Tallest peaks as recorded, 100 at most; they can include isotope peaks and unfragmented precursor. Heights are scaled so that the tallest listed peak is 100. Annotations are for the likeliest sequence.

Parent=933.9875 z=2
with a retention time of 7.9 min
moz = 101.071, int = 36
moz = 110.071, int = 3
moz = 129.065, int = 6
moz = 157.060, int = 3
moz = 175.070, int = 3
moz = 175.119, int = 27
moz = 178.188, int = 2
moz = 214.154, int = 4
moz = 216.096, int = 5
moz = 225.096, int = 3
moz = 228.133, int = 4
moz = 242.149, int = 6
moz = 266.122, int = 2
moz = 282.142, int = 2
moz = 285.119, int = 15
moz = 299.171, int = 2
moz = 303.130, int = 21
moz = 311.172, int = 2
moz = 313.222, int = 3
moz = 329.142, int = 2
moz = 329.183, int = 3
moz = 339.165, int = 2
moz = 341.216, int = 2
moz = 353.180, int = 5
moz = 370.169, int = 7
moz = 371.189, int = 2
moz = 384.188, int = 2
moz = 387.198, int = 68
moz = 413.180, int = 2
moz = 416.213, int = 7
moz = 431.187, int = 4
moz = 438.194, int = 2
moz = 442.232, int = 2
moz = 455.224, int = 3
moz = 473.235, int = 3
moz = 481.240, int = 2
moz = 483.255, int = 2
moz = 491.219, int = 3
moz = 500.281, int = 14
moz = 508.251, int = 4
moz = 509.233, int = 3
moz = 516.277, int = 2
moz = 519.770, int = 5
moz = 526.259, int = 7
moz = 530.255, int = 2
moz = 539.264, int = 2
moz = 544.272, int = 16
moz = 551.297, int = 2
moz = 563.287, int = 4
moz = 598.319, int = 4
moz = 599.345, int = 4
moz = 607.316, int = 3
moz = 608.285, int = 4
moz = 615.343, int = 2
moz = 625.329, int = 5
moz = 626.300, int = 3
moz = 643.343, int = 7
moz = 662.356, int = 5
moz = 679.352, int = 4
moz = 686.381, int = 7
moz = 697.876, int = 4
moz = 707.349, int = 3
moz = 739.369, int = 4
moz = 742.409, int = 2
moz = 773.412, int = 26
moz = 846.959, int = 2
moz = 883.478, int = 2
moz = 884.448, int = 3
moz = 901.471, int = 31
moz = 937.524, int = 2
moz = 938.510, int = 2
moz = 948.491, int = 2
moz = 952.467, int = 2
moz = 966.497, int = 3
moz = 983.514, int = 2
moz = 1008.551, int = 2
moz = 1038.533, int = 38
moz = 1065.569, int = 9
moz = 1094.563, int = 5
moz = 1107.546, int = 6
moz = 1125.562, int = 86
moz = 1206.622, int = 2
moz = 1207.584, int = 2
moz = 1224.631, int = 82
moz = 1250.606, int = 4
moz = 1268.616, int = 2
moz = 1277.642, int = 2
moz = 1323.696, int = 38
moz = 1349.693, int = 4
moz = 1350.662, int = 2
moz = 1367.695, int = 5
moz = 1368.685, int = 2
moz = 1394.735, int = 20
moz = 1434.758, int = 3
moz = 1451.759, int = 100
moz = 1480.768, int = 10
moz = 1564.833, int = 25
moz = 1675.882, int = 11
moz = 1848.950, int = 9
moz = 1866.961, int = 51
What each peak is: 175.119 [y1 +R] | 387.198 [y3 +PD] | 500.281 [y4 +I] | 599.345 [y5 +V] | 686.381 [y6 +S] | 773.412 [y7 +S] | 901.471 [y8 +Q] | 1038.533 [y9 +H] | 519.770 [y9(2+)] | 1125.562 [y10 +S] | 563.287 [y10(2+)] | 1224.631 [y11 +V] | 1323.696 [y12 +V] | 662.356 [y12(2+)] | 1394.735 [y13 +A] | 697.876 [y13(2+)] | 1451.759 [y14 +G] | 1564.833 [y15 +I] | 846.959 [y16(2+) +Q] | 175.070 [b2 +SS] | 303.130 [b3 +Q] | 416.213 [b4 +I] | 473.235 [b5 +G] | 544.272 [b6 +A] | 643.343 [b7 +V] | 742.409 [b8 +V] | 966.497 [b10 +SH] | 1094.563 [b11 +Q] | 1268.616 [b13 +SS] | 1367.695 [b14 +V] | 1480.768 [b15 +I] | 370.169 [y3-NH3] | 483.255 [y4-NH3] | 884.448 [y8-NH3] | 1107.546 [y10-H2O] | 1206.622 [y11-H2O] | 1675.882 [y16-NH3] | 157.060 [b2-H2O] | 285.119 [b3-H2O] | 455.224 [b5-H2O] | 526.259 [b6-H2O] | 625.329 [b7-H2O] | 948.491 [b10-H2O] | 539.264 [b11-NH3(2+)] | 1250.606 [b13-H2O] | 626.300 [b13-NH3(2+)] | 1350.662 [b14-NH3] | 516.277 [a6] | 615.343 [a7] | 1866.961 [parent] | 129.065 [int(GA)] | 214.154 [int(QI-CO)] | 216.096 [int(SQ)] | 225.096 [int(SH)] | 228.133 [int(GAV)] | 242.149 [int(QI)] | 266.122 [int(HQ)] | 299.171 [int(QIG)] | 311.172 [int(SQI-H2O)] | 329.183 [int(SQI)] | 341.216 [int(IGAV)] | 101.071 [immonium Q] | 110.071 [immonium H]
Best hit: SSQIGAVVSHQSSVIPDR, 99%
Chemical formula: C78H131N25O28
Monoisotopic mass: 1865.9595 Da
Mass error: +0.5 ppm
Intensity explained: 89%
Bond coverage: 15 of 17
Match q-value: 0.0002
Residues whose order the peaks leave open: P16-D17

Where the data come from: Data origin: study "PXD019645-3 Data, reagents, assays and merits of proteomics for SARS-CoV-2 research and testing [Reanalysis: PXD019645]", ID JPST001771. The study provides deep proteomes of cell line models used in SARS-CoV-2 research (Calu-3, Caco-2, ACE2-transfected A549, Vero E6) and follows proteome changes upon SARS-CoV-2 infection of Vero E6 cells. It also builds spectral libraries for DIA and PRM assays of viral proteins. Sample conditions: material: cells. Proteins were digested with trypsin. Measurements were performed with Orbitrap Fusion Lumos as the instrument.